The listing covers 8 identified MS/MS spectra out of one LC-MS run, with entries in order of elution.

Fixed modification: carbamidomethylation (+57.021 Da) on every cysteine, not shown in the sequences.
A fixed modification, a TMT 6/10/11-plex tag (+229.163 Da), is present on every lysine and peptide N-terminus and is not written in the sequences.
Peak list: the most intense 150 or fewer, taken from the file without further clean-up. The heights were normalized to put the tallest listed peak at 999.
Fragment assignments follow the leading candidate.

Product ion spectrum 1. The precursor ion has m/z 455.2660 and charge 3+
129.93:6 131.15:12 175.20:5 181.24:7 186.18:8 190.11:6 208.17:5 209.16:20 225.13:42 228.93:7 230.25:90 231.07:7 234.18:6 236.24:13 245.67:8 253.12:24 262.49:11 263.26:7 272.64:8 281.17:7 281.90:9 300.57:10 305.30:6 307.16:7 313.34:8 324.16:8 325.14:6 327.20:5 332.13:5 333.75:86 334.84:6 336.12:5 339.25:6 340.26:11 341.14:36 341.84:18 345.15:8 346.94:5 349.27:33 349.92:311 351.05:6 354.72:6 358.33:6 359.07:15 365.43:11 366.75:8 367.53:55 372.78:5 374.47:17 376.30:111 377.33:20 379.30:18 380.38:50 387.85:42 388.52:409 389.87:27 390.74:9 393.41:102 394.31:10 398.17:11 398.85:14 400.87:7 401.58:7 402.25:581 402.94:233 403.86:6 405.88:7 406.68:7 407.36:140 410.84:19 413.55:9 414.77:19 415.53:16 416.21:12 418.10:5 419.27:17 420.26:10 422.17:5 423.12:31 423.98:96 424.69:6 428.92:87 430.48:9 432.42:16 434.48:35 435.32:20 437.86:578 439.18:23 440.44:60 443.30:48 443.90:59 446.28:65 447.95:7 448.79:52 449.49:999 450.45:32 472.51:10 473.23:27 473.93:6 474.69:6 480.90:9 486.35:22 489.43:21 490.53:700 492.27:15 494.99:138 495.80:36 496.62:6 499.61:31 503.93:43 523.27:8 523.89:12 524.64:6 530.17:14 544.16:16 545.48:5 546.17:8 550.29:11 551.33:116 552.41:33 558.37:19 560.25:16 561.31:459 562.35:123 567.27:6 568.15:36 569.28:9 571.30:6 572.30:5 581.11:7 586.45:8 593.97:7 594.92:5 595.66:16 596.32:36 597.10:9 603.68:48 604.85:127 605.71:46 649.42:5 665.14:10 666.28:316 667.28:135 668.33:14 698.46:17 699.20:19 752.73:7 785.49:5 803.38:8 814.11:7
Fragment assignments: 333.75 b4++, 349.92 y4++, 376.30 y1, 377.33 y1 isotope, 393.41 b5-H2O++, 402.25 b5++, 407.36 y5++, 428.92 b6-H2O++, 437.86 b6++, 449.49 prec-H2O+++, 473.23 y2-NH3, 490.53 y2, 494.99 b7++, 551.33 b3, 552.41 b3 isotope, 561.31 y3, 562.35 y3 isotope, 666.28 b4, 667.28 b4 isotope
Suggested sequence: HAIN[Deamidated]HANK
Estimated confidence: highly likely

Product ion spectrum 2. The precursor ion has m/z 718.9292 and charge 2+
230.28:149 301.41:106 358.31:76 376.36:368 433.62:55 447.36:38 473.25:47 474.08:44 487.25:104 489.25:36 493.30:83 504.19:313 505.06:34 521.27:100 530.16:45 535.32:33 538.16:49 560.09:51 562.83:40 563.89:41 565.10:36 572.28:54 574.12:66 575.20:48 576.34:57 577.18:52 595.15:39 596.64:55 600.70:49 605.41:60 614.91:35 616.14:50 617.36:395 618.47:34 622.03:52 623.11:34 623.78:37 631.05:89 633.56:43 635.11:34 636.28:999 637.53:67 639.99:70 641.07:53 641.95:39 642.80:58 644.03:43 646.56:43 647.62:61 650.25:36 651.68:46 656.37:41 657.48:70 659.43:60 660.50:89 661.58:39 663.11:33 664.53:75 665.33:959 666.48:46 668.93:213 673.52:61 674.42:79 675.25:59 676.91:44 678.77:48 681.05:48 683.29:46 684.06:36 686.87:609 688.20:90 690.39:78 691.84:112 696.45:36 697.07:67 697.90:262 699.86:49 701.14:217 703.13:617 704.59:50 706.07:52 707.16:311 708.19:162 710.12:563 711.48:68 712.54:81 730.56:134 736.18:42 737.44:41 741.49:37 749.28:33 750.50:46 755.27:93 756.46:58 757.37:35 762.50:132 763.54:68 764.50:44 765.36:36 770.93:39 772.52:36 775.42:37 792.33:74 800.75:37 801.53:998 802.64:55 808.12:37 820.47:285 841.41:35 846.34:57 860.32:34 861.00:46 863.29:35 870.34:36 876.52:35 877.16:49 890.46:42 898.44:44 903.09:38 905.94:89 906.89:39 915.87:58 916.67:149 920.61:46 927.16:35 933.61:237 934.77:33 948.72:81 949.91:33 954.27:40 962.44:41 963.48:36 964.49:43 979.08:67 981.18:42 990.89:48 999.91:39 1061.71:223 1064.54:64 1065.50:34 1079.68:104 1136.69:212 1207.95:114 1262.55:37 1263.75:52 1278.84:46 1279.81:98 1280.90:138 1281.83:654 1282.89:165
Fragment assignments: 301.41 b1, 376.36 y1, 487.25 y2-NH3, 493.30 a3, 504.19 y2, 505.06 y2 isotope, 521.27 b3, 617.36 y3, 636.28 b4, 690.39 b5-NH3, 707.16 b5, 708.19 b5 isotope, 710.12 prec-H2O++, 730.56 y4, 801.53 y5, 802.64 y5 isotope, 820.47 b6, 916.67 y6, 933.61 b7, 934.77 b7 isotope, 1061.71 b8, 1079.68 y7, 1136.69 y8
Suggested sequence: AGYN[Deamidated]ALLQK
Estimated confidence: almost certain

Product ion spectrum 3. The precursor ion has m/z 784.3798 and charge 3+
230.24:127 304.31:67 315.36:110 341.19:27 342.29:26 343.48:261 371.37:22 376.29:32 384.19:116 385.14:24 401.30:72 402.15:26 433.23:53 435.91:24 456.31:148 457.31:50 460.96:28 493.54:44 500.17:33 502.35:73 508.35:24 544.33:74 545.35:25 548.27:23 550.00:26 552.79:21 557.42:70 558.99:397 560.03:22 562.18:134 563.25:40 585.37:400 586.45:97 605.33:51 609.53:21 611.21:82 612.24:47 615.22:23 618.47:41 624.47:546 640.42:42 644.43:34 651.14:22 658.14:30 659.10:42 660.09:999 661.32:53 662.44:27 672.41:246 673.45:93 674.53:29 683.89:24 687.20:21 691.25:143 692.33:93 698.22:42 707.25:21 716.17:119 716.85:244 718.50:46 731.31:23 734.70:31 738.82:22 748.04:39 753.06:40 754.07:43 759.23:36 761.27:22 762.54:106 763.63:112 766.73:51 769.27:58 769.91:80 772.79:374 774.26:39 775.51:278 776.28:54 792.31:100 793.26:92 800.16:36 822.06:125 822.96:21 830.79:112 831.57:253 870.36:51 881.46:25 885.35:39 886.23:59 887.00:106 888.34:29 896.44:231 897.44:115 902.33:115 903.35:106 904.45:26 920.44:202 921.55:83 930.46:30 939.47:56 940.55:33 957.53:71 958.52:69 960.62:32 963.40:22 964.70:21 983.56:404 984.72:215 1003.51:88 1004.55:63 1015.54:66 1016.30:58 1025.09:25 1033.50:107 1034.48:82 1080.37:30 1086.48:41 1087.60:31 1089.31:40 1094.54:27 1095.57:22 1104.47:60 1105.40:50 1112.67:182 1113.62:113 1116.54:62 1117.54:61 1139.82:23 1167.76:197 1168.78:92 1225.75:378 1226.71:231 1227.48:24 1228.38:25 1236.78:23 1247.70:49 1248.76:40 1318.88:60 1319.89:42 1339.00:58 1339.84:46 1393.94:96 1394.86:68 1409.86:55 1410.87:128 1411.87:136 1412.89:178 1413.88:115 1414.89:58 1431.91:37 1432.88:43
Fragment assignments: 433.23 y3, 557.42 b4, 558.99 b9++, 562.18 y4, 563.25 y4 isotope, 624.47 b10++, 660.09 b11++, 691.25 y5, 716.85 b12++, 792.31 y6, 822.06 b14-H2O++, 830.79 b14++, 888.34 b7, 902.33 y7-H2O, 920.44 y7, 921.55 y7 isotope, 1003.51 b8, 1004.55 b8 isotope, 1033.50 y8, 1034.48 y8 isotope, 1104.47 y9, 1105.40 y9 isotope, 1116.54 b9, 1247.70 b10, 1248.76 b10 isotope
Suggested sequence: AAQGTTEDLMALQTEEEQ[Deamidated]R
Estimated confidence: almost certain

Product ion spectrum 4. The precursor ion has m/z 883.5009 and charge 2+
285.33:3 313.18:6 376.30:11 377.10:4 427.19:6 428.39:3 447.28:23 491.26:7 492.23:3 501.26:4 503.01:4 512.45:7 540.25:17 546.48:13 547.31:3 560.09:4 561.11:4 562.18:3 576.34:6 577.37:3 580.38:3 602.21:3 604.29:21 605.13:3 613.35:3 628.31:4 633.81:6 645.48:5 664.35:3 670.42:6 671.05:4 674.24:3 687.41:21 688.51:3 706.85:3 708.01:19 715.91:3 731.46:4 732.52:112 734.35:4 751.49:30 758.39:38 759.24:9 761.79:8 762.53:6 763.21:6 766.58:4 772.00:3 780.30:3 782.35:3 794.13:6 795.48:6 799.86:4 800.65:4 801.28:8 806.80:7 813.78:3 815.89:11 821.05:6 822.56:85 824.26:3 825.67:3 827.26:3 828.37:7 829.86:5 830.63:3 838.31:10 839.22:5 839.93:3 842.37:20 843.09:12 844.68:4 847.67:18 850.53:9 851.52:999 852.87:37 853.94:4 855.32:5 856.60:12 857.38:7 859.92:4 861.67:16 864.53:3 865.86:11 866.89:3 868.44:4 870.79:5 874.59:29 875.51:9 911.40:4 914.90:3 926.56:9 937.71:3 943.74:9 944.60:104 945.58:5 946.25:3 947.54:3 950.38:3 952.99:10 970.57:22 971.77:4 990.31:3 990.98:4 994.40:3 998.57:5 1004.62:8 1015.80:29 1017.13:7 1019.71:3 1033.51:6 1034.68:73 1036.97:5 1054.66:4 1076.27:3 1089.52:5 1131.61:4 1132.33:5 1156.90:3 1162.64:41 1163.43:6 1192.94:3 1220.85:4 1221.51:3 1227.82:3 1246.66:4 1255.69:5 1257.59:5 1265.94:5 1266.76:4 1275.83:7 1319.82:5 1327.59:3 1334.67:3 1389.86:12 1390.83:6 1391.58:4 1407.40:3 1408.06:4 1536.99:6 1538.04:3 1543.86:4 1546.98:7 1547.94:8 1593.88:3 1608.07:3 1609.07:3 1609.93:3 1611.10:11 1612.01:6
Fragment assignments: 447.28 y2, 604.29 b3, 605.13 b3 isotope, 732.52 y5, 751.49 b4, 822.56 b5, 874.59 prec-H2O++, 944.60 y7, 945.58 y7 isotope, 1015.80 y8, 1034.68 b7, 1162.64 y9
Suggested sequence: M[Oxidation]NIFAPN[Deamidated]SVVAK
Estimated confidence: almost certain

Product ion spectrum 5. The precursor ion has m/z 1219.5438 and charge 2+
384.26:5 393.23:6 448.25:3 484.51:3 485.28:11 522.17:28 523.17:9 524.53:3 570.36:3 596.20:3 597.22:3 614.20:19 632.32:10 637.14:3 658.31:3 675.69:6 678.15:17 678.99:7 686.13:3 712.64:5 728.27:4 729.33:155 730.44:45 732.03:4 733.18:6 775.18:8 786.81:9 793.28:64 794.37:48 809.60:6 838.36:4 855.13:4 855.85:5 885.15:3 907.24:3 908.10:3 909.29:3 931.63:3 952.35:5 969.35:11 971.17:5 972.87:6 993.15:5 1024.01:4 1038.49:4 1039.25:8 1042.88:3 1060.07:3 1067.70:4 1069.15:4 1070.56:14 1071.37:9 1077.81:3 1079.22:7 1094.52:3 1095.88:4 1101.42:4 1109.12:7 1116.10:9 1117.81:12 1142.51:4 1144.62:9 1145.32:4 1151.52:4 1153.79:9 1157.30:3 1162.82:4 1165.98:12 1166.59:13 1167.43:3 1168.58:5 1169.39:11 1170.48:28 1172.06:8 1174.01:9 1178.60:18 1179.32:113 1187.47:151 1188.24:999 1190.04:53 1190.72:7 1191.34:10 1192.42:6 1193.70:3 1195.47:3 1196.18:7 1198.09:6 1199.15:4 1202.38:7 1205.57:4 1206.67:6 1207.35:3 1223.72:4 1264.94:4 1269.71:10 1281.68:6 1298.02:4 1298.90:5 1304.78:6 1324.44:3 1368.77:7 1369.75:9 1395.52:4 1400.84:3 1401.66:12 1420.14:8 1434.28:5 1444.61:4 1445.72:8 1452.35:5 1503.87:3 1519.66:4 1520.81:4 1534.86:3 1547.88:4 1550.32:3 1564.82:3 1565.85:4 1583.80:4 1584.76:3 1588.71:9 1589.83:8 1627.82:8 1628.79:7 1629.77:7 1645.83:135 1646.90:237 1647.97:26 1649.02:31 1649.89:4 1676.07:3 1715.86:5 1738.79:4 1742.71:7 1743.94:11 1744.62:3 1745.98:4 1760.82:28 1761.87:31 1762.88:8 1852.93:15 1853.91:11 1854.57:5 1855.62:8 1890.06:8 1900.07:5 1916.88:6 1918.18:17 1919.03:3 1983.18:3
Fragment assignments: 522.17 y4, 523.17 y4 isotope, 793.28 b5, 1645.83 y15, 1760.82 y16, 1761.87 y16 isotope
Suggested sequence: M[Oxidation]ATEN[Deamidated]GGSFQVTNSMDEAFR
Estimated confidence: highly likely

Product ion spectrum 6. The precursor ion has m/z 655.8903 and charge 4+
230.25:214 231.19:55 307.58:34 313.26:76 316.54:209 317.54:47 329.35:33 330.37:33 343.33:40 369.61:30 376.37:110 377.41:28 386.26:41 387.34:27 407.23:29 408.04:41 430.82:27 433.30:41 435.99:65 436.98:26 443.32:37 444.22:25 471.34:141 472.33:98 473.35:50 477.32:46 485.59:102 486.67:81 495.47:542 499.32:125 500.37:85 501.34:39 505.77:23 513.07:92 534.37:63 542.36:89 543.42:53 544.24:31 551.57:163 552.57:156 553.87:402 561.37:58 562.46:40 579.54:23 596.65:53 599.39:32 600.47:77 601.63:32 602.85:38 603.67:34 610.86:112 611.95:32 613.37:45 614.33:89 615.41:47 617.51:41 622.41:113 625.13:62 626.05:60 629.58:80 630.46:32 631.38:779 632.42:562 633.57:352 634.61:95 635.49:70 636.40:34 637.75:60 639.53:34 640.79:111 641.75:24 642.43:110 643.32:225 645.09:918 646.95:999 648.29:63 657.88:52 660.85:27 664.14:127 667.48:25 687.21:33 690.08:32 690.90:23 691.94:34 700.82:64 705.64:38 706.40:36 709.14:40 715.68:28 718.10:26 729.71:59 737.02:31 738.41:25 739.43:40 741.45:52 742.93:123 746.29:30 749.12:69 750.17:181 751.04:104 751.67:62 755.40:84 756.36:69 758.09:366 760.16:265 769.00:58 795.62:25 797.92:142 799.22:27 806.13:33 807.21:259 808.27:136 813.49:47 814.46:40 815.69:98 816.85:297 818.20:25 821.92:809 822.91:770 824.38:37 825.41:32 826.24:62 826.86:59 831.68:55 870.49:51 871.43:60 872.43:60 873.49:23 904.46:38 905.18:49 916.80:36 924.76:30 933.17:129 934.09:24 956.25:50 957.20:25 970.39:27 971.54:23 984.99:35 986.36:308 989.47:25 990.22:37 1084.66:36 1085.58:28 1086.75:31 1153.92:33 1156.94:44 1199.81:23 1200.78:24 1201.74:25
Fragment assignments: 316.54 y4++, 343.33 b1, 376.37 y1, 377.41 y1 isotope, 471.34 b3, 477.32 y2, 485.59 b9++, 534.37 y3, 542.36 b4, 551.57 y6++ or y10+++, 553.87 b10++, 610.86 b11++, 614.33 y4-NH3, 615.41 y4-NH3 isotope, 622.41 y13+++, 631.38 y4, 643.32 b5, 758.09 y9++, 760.16 y18+++ or b13++, 813.49 b7, 816.85 b14++, 870.49 b8, 933.17 y13++
Suggested sequence: LGAATLGGVDNIWIKPGTK with a sodium ion in place of a proton (+21.982 Da); the site is not settled
Estimated confidence: highly likely

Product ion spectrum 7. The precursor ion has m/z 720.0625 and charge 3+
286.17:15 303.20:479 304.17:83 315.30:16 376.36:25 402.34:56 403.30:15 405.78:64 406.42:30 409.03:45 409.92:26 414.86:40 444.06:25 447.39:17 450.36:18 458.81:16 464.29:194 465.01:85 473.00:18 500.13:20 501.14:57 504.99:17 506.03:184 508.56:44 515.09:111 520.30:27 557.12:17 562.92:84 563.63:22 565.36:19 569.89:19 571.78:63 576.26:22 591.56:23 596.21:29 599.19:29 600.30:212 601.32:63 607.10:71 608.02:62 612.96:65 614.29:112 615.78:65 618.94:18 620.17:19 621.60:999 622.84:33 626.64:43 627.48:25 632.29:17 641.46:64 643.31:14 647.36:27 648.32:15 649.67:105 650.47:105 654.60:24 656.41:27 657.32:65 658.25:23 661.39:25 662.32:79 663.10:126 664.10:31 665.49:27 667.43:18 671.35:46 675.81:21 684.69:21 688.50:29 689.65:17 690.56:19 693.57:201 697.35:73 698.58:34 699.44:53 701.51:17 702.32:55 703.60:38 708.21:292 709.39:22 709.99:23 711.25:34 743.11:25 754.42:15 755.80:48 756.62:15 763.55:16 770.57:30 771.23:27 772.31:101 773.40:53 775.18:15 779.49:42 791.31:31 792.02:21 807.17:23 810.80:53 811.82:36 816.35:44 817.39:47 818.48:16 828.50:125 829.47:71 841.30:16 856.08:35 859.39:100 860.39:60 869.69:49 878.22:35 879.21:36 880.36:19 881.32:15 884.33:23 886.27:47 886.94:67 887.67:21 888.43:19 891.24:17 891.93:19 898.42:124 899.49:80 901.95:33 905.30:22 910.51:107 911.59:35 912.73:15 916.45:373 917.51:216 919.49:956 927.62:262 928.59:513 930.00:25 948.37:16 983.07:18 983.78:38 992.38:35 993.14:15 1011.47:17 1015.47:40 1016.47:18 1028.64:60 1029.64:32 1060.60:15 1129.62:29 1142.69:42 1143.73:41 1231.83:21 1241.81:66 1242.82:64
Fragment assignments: 303.20 y2, 464.29 b7++, 562.92 b9-H2O++, 600.30 y5, 601.32 y5 isotope, 614.29 b4, 615.78 y12++, 621.60 b10++, 649.67 b11++, 657.32 y6, 658.25 y6 isotope, 693.57 b12++, 697.35 b5-H2O, 772.31 y7 or y15++, 828.50 b6, 829.47 b6 isotope, 859.39 y8, 860.39 y8 isotope, 898.42 y9-H2O, 899.49 y9-H2O isotope, 910.51 b7-NH3, 911.59 b7-NH3 isotope, 916.45 y9, 917.51 y9 isotope, 919.49 b17-H2O++, 927.62 b7, 1015.47 y10, 1016.47 y10 isotope, 1028.64 b8, 1029.64 b8 isotope, 1129.62 y11, 1142.69 b9
Suggested sequence: GDVLTLVTNVGSN[Deamidated]GPTVQR picked at isotope +1
Estimated confidence: highly likely

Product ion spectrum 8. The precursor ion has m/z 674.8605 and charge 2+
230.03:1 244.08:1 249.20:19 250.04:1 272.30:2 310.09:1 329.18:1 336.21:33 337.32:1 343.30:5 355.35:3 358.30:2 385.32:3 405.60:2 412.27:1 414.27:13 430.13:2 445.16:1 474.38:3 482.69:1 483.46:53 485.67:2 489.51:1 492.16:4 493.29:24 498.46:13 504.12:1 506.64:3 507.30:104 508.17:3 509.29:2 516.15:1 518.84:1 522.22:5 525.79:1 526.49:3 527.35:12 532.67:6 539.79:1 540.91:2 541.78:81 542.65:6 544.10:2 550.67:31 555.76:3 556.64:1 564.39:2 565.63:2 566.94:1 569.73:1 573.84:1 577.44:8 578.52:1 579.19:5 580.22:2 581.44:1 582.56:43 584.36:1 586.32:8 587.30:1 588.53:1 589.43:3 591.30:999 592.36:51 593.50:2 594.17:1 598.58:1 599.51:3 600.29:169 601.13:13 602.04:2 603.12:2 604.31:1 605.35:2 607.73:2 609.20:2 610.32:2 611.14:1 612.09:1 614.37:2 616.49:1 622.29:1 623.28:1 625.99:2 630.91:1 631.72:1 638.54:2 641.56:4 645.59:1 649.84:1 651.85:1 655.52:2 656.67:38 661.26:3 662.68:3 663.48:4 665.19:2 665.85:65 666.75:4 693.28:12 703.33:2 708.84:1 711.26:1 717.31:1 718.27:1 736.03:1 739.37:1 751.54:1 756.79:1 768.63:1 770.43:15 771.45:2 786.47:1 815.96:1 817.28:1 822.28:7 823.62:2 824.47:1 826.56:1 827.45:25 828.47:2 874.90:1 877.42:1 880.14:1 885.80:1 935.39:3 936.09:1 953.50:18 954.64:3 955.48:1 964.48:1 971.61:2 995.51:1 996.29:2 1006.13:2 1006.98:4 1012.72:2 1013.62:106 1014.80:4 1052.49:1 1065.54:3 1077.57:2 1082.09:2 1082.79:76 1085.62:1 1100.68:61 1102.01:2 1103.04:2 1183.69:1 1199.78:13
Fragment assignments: 336.21 y3, 656.67 b4, 665.85 prec-H2O++, 827.45 b6, 828.47 b6 isotope, 1013.62 b7, 1014.80 b7 isotope, 1082.79 b8-H2O, 1100.68 b8
Suggested sequence: LALENGWSVM
Estimated confidence: almost certain

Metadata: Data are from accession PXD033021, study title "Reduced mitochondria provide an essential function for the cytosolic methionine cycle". In terms of species, the sample is from Paratrimastix pyriformis. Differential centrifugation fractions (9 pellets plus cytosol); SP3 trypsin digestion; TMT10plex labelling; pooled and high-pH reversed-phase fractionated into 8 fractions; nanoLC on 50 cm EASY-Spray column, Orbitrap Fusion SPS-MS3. Enzymatic digestion was performed using trypsin. Instrument: Orbitrap Fusion (fragmentation by CID). Fragments were measured at unit resolution, so match them within 0.5 m/z.